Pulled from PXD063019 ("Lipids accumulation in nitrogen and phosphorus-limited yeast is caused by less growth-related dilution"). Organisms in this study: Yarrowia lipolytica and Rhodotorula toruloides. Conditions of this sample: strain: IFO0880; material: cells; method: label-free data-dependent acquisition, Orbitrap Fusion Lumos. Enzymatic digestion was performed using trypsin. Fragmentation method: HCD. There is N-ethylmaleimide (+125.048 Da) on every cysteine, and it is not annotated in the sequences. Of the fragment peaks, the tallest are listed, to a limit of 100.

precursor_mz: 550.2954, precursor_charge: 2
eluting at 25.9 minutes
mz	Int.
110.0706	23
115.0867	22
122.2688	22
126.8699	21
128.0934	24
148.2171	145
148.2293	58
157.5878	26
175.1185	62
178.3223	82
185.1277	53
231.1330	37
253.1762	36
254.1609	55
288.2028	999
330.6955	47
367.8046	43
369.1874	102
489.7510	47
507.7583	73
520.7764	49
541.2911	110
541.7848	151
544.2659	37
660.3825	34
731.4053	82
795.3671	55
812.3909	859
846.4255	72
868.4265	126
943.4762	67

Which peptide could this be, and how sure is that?
RPDAAVSDLR
ID confidence: confident

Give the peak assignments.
[(288.2028, "y2"), (812.3909, "b8"), (541.7848, "p-NH3²⁺"), (541.2911, "p-H2O²⁺"), (369.1874, "b3"), (731.4053, "y7"), (846.4255, "y8"), (943.4762, "y9"), (175.1185, "y1"), (254.1609, "b2"), (795.3671, "b8-NH3")]

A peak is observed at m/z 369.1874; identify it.
The ion b3 gives the peak at m/z 369.1874; it corresponds to the first 3 residues (RPD), charge 1+.

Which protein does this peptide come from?
BY PROTMAP: gi|472585892|gb|EMS23434.1| Heat shock factor (HSF)-type transcription factor [Rhodosporidium toruloides NP11] gi|647395709|emb|CDR37350.1| RHTO0S02e13784g1_1 [Rhodosporidium toruloides] (FGENESH: predicted gene_5.91, A0A0K3CDQ5, Rhodotorula toruloides), residues 1286 to 1295 (other genes whose proteins hold it: 1).

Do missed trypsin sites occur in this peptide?
None were missed.